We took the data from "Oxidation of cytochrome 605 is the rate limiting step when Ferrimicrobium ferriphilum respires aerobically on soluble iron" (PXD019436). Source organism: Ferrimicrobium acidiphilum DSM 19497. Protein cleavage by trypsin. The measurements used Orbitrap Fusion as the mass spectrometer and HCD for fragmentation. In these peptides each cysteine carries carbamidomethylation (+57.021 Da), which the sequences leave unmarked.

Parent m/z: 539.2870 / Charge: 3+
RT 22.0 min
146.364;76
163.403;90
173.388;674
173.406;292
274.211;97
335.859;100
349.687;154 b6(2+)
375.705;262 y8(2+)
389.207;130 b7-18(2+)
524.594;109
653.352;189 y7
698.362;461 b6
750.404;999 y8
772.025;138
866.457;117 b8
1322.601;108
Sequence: AFHITQPAPGGVGAHR
Estimated probability: 60%
Not ruled out: -